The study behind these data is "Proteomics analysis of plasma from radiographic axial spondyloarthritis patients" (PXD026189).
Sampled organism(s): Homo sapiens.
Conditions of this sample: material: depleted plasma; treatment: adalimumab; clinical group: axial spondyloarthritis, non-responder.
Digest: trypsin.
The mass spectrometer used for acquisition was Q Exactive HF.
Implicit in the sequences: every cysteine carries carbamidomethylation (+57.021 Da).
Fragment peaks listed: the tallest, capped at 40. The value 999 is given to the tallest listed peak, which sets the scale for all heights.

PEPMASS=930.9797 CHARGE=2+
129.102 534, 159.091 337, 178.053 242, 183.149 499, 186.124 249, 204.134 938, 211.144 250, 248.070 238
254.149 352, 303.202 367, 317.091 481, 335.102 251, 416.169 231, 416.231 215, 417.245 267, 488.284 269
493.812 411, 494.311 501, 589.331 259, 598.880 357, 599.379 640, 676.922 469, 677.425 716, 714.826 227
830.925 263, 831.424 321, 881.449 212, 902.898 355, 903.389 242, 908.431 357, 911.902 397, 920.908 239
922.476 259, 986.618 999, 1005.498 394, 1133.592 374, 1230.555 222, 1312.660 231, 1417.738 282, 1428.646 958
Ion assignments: y2+ = 204.134, y3+ = 303.202, y4+ = 417.245, y5+ = 488.284, y6+ = 589.331, y9+ = 1005.498, y10+ = 1133.592, y13+ = 1417.738, y15++ = 830.925, y16++ = 881.449, y1-H2O+ = 129.102, y2-H2O+ = 186.124, prec-NH3++ = 922.476, Imm-W = 159.091, y15++ isotope = 831.424
Best candidate: VTGWGNLKETWTANVGK
Estimated confidence: confident
Elemental formula: C84H129N23O25
Calculated monoisotopic mass: 1859.9530 Da
Mass error: -4.4 ppm
Intensity explained: 35%
Taxon: Homo sapiens
Observed mass: 1859.945 Da
Stretches of unproven order: G3-W4, G5-L7, E9-W11, G16-K17